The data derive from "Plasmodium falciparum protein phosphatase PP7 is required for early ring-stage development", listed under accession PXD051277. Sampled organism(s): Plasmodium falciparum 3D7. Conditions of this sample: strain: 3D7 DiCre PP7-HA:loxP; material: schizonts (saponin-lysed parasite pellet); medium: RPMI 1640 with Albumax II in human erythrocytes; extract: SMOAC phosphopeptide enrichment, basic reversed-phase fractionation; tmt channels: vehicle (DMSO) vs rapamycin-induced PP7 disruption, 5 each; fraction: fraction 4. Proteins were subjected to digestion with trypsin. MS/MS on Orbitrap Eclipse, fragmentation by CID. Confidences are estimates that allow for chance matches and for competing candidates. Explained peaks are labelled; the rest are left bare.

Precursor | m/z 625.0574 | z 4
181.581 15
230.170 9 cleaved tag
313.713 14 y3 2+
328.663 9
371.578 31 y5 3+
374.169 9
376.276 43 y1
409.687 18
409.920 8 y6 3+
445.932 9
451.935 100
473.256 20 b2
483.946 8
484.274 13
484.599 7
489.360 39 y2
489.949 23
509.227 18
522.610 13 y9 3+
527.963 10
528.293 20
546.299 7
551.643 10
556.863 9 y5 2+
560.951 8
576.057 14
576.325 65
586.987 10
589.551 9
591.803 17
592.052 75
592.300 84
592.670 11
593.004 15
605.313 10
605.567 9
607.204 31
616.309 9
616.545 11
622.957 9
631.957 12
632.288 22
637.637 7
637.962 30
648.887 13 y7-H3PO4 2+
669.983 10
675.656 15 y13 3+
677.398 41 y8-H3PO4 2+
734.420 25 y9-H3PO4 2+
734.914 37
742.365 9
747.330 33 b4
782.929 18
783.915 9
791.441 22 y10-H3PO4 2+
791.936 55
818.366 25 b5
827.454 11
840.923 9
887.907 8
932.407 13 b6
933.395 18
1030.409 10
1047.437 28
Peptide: [TMT6plex]-NEC[Carbamidomethyl]NANNGS[Phospho]DK[TMT6plex]EHLK[TMT6plex] (confidence 0.99)
Calculated monoisotopic mass: 2496.2037 Da
Matched intensity: 28%
Bonds covered: 9 of 14
Protein: AP2/ERF domain-containing protein PFD0985w (PFD0985w, Q8I1N6)
Location: 720-734
Species: Plasmodium falciparum
Order not shown by the fragments: N1-E2, C3-N4, N7-S9, K11-E12